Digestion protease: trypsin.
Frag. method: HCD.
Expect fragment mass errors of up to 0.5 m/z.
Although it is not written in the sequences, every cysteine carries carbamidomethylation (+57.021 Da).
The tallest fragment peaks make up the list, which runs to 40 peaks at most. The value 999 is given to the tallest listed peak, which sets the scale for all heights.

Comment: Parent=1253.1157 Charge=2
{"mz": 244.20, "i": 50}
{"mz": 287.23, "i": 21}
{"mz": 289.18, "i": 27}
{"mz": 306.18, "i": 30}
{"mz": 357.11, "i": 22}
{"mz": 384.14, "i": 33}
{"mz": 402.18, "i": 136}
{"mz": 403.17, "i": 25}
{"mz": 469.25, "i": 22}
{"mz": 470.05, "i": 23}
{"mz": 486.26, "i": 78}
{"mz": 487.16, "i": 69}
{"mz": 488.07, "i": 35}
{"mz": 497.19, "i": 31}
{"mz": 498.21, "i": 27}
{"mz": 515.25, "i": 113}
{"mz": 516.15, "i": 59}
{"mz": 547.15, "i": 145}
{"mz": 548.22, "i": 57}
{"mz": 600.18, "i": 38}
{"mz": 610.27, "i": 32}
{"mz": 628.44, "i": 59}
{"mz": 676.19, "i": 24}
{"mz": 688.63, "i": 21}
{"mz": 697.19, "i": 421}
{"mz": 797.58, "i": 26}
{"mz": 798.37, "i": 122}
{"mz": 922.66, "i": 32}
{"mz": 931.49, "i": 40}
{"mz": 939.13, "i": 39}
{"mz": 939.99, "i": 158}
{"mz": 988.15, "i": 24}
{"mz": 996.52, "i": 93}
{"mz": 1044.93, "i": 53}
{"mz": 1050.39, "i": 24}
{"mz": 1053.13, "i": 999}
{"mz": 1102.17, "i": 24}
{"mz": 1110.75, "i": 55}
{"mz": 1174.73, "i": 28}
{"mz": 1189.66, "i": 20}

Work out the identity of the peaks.
y10++ (697.19), y4 (547.15), b4 (402.18), y12++ (798.37), b5 (515.25), b6 (628.44), y4 M+1 (548.22), b4-H2O (384.14), b6-H2O (610.27), y7 (922.66), b5-H2O (497.19), y2 (306.18), y2-NH3 (289.18), b4 M+1 (403.17), y8 (1050.39), y5 (676.19), b3 (287.23)

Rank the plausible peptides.
- GTQDILPGESDRWQFVEQIMR (confidence 0.99)

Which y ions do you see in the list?
y2, y4, y5, y7, y8, y10 and y12.

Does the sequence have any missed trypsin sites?
1, namely after R12.